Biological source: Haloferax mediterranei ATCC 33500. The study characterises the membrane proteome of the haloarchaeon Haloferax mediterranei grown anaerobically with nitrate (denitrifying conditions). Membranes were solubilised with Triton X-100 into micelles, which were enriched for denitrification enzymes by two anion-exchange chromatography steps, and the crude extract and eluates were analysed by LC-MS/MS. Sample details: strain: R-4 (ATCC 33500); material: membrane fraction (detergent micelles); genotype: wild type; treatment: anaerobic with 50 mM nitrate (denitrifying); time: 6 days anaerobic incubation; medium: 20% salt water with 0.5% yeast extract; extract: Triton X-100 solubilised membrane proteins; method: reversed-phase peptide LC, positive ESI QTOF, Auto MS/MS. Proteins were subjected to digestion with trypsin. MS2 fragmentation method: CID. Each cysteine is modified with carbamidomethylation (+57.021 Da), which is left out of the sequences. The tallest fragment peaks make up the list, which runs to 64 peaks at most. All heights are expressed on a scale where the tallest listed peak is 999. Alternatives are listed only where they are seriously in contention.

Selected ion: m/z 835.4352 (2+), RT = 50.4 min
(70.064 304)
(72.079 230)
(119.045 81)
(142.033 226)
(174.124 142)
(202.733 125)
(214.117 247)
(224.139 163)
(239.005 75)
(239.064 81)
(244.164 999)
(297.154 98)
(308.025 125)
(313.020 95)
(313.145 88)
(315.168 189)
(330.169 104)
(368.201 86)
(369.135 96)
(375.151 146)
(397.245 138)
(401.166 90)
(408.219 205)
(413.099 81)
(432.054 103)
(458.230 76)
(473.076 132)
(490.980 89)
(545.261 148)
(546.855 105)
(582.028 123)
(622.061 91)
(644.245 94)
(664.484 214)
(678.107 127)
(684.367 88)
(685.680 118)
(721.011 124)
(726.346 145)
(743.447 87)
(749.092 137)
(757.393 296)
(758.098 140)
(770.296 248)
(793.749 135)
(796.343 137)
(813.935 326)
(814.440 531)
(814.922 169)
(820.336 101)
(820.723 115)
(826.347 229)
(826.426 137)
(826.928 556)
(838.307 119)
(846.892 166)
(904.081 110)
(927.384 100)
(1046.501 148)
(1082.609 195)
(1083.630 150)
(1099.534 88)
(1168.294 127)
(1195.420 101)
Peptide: none found
Observed mass: 1668.856 Da